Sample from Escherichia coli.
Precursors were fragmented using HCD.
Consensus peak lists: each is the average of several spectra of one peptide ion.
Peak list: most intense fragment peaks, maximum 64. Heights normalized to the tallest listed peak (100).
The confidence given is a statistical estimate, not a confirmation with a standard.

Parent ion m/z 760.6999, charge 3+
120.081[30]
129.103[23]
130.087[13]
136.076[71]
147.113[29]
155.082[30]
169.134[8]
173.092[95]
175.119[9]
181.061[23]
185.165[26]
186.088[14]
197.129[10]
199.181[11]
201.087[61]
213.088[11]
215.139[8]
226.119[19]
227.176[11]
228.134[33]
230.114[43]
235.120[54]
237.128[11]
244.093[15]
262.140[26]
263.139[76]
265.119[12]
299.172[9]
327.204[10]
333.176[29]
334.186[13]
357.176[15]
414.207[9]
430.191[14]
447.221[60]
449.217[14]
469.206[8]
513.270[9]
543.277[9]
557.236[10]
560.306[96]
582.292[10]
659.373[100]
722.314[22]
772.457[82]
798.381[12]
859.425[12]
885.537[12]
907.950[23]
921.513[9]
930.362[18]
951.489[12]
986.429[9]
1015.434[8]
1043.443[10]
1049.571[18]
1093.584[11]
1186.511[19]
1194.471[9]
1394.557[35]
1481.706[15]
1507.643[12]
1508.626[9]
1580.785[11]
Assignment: AEYTPHVD(mmts)TGDYIIVLNADK
Match probability: 99%
Other candidates: none close
Modified residues: methylthio (MMTS) blocking on D8
Theoretical neutral mass: 2279.0780 Da
Matched intensity: 59%
Cleavages seen: 10 of 19
Protein match: Large ribosomal subunit protein uL13 (rplM, P0AA10)
Species: Escherichia coli
Peak labels: 659.373 y6, 560.306 y5, 173.092 a2, 772.457 y7, 136.076 imm(Y), 201.087 b2, 447.221 y4, 235.120 internal-PH, 228.134 internal-LN, 147.113 y1, 333.176 y3, 262.140 y2, 129.103 y1-H2O, 430.191 y4-NH3, 186.088 internal-NA, 130.087 y1-NH3, 334.186 internal-PHV, 265.119 internal-YT, 798.381 b7, 885.537 y8, 237.128 internal-YT-CO, 199.181 internal-II-CO, 227.176 internal-II, 327.204 internal-VLN, 543.277 y5-NH3, 299.172 internal-LNA, 1508.626 b13